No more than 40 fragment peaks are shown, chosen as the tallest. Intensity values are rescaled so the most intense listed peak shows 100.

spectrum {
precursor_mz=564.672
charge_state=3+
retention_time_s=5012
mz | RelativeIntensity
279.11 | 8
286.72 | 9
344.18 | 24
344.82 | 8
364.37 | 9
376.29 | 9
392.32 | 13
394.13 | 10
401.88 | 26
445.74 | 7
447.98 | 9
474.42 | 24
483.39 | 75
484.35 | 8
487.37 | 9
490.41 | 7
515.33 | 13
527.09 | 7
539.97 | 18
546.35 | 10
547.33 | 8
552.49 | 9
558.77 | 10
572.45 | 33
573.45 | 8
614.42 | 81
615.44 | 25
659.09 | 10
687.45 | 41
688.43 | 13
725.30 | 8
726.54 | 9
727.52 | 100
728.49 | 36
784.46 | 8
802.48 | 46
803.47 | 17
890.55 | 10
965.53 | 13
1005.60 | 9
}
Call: [TMT6plex]-ATLVIYDDLT[Dehydrated]K[TMT6plex] (85%) / another sequence or form (15%)
Monoisotopic mass: 1690.9911 Da
Bond coverage: 7 of 10
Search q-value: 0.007
Observed mass: 1690.994 Da
Residues the ladder does not order: A1-L3, L9-T10
Peak identities:
m/z 376.29: y1
m/z 572.45: y3
m/z 286.72: y3²⁺
m/z 687.45: y4
m/z 344.18: y4²⁺
m/z 802.48: y5
m/z 401.88: y5²⁺
m/z 965.53: y6
m/z 483.39: y6²⁺
m/z 539.97: y7²⁺
m/z 515.33: b3
m/z 614.42: b4
m/z 727.52: b5
m/z 364.37: b5²⁺
m/z 890.55: b6
m/z 445.74: b6²⁺
m/z 1005.60: b7
m/z 659.09: b10²⁺
m/z 784.46: y5-H2O
m/z 474.42: y6-H2O²⁺
m/z 487.37: a3
m/z 558.77: p-H2O³⁺
m/z 573.45: y3 isotope
m/z 615.44: b4 isotope
m/z 688.43: y4 isotope
m/z 728.49: b5 isotope
m/z 803.47: y5 isotope

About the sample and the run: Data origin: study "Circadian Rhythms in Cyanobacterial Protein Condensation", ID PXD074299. Source species: Synechococcus elongatus PCC 7942 = FACHB-805. Experimental condition: strain: PCC 7942; time: dawn; extract: soluble supernatant fraction. The protease used was trypsin. Tandem mass spectra were obtained on Orbitrap Fusion Lumos by means of CID fragmentation. MS2 resolution: low (0.5 m/z tolerance).